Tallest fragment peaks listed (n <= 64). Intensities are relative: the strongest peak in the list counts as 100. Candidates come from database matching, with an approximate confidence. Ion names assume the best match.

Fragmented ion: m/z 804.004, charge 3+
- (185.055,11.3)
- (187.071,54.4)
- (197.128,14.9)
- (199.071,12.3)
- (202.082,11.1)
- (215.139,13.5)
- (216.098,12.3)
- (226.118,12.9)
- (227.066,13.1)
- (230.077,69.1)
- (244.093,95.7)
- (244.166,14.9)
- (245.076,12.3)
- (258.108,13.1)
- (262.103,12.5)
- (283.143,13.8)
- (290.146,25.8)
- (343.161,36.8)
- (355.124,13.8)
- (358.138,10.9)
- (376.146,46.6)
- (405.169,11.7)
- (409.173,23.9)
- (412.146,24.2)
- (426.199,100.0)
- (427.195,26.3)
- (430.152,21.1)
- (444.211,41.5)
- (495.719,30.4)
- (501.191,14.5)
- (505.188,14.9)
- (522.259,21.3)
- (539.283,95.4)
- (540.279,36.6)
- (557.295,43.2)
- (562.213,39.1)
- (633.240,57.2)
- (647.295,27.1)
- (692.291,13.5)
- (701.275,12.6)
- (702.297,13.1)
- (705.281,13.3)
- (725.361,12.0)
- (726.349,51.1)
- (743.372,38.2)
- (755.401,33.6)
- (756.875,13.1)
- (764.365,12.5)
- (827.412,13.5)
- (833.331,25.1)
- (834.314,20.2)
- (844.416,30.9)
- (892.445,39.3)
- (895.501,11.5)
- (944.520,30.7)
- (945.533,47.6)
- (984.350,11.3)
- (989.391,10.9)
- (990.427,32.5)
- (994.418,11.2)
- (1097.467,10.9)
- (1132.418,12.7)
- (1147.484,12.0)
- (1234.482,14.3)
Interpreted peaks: y2 +EN (262.10), y4 +GG (376.15), y5 +E (505.19), y6 +G (562.21), y7 +A (633.24), y9 +AE (833.33), b2 +DN (230.08), b3 +L (343.16), b4 +T (444.21), b5 +L (557.30), b6 +W (743.37), b7 +T (844.42), y2-H2O (244.09), y2-NH3 (245.08), y4-H2O (358.14), b4-H2O (426.20), b5-H2O (539.28), b6-H2O (725.36), b6-NH3 (726.35), a2 (202.08), int. GE (187.07), int. LT-H2O (197.13), int. LT (215.14), int. EAG (258.11)
Candidate sequences:
* DNLTLWTSDTQGDEAEAGEGGEN selected as M+1: highly likely, 85%
Molecular formula: C97H145N27O45
Calculated monoisotopic mass: 2407.9888 Da
Bonds covered: 12 of 22
Protein match: 14-3-3 protein zeta/delta (YWHAZ, P63104)
Protein's organism: Homo sapiens
Stretches of unproven order: D1-N2, S8-E14, A15-E16, E22-N23

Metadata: Species sampled: Homo sapiens. Experimental condition: material: colorectal cancer cell line; extract: HAMMOC phosphopeptide enrichment (TiO2); strain: SW1398. Fragmentation | HCD.